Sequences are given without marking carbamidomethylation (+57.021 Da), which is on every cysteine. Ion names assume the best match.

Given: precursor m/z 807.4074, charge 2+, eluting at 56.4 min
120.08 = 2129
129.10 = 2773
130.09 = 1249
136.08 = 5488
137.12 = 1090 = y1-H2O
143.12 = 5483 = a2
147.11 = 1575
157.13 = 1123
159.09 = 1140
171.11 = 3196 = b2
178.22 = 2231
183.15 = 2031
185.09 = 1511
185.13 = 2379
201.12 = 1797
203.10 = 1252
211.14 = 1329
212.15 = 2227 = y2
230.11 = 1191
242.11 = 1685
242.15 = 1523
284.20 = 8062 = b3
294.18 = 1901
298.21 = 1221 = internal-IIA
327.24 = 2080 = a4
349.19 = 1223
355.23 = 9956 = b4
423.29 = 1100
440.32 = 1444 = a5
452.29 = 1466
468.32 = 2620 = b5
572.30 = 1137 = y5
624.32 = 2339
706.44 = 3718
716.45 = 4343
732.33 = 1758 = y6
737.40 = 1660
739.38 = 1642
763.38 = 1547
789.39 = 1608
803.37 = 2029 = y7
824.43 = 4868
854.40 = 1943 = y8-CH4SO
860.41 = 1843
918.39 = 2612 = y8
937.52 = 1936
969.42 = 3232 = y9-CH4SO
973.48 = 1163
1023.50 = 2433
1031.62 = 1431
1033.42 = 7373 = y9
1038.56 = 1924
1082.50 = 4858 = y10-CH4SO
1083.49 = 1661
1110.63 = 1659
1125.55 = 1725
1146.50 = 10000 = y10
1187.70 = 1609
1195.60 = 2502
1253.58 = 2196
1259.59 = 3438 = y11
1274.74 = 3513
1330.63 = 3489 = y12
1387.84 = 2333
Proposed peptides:
1. GIIAILDDACM(+15.99)NVGK(+8.01) 0.99
Calculated mass: 1612.8044 Da | Error: -2.6 ppm | Matched intensity: 47% | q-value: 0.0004 | From protein: Unconventional myosin-Id (MYO1D, O94832) | Neutral mass: 1612.800 Da | Stretches of unproven order: G1-I2, M11-V13, G14-K15

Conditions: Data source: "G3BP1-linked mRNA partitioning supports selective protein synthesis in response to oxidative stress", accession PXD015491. The biological source of the sample is Homo sapiens. Experimental condition: strain: PC-3; material: cells; extract: streptavidin pull-down of APEX-biotinylated proteins; silac mix: light empty-vector APEX control and heavy APEX-G3BP1. Digestion protease: trypsin. Precursors were fragmented using HCD; instrument: Orbitrap Fusion Lumos.